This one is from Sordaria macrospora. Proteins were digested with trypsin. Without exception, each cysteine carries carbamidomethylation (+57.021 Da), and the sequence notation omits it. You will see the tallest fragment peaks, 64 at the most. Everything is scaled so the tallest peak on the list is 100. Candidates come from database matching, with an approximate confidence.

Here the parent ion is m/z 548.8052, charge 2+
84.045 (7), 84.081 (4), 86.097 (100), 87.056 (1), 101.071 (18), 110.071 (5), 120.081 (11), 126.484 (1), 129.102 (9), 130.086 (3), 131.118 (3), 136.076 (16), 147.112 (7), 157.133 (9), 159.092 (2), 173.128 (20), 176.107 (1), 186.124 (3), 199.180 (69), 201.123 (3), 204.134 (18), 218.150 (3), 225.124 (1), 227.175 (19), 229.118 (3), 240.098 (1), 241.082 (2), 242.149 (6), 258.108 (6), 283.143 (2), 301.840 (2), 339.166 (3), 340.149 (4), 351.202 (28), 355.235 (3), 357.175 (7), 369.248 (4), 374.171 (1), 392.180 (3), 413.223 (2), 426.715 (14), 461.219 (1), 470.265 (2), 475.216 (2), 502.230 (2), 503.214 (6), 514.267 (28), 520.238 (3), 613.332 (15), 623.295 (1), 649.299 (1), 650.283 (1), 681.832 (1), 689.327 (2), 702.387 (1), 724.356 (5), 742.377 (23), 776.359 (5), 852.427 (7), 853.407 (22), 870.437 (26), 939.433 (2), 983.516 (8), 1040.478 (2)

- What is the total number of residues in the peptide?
  It contains 9 residues.

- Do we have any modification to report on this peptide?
  None.

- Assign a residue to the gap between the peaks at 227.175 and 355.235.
  Delta = 128.060; match: glutamine (Q) (residue mass 128.059).

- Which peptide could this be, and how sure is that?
  LLQEVYFGK
Match confidence: very strong

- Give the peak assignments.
  immonium E-H2O (84.045), immonium K-NH3 (84.081), immonium L/I (86.097), immonium Q (101.071), immonium F (120.081), y1-H2O (129.102), y1-NH3 (130.086), immonium Y (136.076), y1 (147.112), y2-H2O (186.124), a2 (199.180), int(EV-CO) (201.123), y2 (204.134), b2 (227.175), int(EV) (229.118), int(QE-H2O) (240.098), int(LQ) (242.149), int(QE) (258.108), int(QEV-H2O) (339.166), y3 (351.202), b3 (355.235), int(QEV) (357.175), int(EVY-H2O) (374.171), int(EVY) (392.180), y7-H2O^2 (426.715), y4 (514.267), int(QEVY) (520.238), y5 (613.332), y6 (742.377), y7-H2O (852.427), y7-NH3 (853.407), y7 (870.437), y8 (983.516)

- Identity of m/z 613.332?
  Ion y5 is the peak at m/z 613.332: the last 5 residues (VYFGK), charge 1+.

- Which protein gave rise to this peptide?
  F-actin-capping protein subunit beta (SMACR_05175, A0A8S8ZTX3), residues 246 to 254.

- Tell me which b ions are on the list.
  b2 and b3.